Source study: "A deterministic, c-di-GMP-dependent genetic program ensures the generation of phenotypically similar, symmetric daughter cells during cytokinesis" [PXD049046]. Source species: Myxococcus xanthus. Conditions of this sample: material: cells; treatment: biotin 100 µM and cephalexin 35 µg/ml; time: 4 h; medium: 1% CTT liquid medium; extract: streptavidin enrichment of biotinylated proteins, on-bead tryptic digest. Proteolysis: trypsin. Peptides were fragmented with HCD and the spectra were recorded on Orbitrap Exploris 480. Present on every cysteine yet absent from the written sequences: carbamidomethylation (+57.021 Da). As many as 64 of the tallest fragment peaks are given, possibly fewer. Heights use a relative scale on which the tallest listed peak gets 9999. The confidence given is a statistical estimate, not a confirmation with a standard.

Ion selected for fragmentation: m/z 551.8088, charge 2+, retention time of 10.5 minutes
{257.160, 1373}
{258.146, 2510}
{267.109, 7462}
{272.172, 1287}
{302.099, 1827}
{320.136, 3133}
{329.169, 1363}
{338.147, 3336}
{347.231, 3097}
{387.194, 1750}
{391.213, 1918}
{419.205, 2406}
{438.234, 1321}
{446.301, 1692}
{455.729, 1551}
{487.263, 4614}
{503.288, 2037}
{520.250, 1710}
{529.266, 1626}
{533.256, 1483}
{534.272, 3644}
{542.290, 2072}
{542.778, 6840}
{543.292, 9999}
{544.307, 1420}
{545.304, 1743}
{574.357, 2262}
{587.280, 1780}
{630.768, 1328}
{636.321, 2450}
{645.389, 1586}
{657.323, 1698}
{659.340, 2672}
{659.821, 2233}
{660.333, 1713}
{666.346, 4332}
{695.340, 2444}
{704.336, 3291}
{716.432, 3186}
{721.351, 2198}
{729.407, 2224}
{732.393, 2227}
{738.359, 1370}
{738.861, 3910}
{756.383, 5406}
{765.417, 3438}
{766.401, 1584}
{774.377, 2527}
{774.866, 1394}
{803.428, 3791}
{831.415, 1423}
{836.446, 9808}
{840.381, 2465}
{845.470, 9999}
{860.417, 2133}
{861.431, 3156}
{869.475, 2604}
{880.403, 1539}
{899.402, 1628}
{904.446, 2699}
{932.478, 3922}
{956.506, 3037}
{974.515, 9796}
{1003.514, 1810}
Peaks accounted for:
m/z 347.231: y3
m/z 446.301: y4
m/z 574.357: y5
m/z 645.389: y6
m/z 716.432: y7
m/z 845.470: y8
m/z 974.515: y9
m/z 258.146: b2
m/z 387.194: b3
m/z 529.266: b5
m/z 657.323: b6
m/z 329.169: b6²⁺
m/z 756.383: b7
m/z 869.475: b8
m/z 956.506: b9
m/z 543.292: precursor-NH3²⁺
Match: KEEAAQVLSK
Match probability: 99%
Modified residues: none
Explained intensity: 32%
Backbone bonds with an ion: 9 of 9
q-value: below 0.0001
Observed mass: 1101.603 Da
Residues whose order the peaks leave open: none